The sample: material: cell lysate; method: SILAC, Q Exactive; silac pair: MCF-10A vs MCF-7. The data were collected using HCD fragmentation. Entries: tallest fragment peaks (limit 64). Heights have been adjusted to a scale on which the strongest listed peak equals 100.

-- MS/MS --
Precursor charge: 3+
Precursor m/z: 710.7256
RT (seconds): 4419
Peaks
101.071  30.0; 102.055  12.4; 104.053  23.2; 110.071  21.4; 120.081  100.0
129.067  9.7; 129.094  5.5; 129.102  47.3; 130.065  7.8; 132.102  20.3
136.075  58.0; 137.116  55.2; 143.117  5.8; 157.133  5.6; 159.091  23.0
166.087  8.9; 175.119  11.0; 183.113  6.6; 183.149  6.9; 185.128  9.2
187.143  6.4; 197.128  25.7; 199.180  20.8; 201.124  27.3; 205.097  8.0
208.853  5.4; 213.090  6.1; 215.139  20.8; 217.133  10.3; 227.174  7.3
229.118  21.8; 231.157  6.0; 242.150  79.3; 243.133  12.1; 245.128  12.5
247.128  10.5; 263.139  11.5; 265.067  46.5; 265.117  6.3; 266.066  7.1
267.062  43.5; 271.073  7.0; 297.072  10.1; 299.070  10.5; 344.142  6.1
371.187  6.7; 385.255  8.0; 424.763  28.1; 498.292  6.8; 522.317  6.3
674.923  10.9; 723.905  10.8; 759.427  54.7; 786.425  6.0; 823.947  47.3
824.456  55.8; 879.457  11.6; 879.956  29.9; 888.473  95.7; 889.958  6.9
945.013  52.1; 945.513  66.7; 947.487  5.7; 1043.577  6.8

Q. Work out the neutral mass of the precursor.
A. Computed: 2129.155 Da. Method: (m/z − 1.00728) × 3.

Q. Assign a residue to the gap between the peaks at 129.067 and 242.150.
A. Subtraction gives 113.083, which matches the residue mass of leucine or isoleucine (L/I) (113.084).

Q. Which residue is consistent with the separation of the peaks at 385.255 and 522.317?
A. Measured gap 137.062 versus residue mass 137.059: a match to histidine (H).

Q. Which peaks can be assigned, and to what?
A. y1+ +R 175.119, y3+ +PI 385.255, y4+ +H 522.317, y7++ +RGI 424.763, y12++ 723.905, y13++ +A 759.427, y14++ +E 823.947, y15++ +E 888.473, y16++ +L 945.013, b2+ +GA 129.067, b3+ +L 242.150, y15-H2O++ 879.457, y15-NH3++ 879.956, a2+ 101.071, immonium E 102.055, immonium H 110.071, y14++ 13C 824.456, y16++ 13C 945.513

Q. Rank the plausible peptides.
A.
- GALLEEAEQLLDRGIHPIR	0.99

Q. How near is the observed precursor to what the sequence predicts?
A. By calculation the m/z is 710.7270, which means an error of -2.0 ppm.

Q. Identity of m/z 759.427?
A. m/z 759.427 is assigned as y13++, that is, the last 13 residues (AEQLLDRGIHPIR), charge 2+.

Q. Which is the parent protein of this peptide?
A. T-complex protein 1 subunit epsilon (CCT5, P48643), residues 114 to 132.